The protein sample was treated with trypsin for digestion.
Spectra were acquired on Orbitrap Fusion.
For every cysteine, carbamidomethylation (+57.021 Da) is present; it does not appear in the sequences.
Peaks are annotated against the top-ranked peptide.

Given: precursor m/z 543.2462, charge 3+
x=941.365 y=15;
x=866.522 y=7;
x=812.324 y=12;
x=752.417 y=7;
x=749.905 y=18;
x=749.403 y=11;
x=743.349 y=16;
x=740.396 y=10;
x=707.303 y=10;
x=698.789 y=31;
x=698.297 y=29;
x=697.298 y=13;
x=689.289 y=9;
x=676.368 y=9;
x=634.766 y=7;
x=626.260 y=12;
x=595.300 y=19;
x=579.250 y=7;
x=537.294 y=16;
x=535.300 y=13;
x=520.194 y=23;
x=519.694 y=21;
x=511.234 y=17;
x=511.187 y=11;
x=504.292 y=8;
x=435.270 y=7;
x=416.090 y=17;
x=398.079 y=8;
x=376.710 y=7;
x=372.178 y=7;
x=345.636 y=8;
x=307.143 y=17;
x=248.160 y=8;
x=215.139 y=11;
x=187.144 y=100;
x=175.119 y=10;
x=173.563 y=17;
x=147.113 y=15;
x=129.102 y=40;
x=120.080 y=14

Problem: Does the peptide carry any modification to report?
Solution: None to report.

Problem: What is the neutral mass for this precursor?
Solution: The m/z less the proton mass (1.00728), all multiplied by 3, is 1626.717 Da.

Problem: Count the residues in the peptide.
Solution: A total of 14 residues.

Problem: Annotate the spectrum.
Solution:
| m/z | ion |
|---|---|
| 147.113 | y1 |
| 307.143 | y2 |
| 511.234 | y4 |
| 626.260 | y5 |
| 697.298 | y6 |
| 812.324 | y7 |
| 941.365 | y8 |
| 707.303 | y12^2 |
| 215.139 | b2 |
| 129.102 | y1-18 |
| 698.297 | y12-18^2 |
| 698.789 | y12-17^2 |
| 579.250 | b11-17^2 |
| 187.144 | a2 |
| 120.080 | imm F |

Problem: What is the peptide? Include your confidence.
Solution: TLQESKEDADGFCK (prob. 0.99)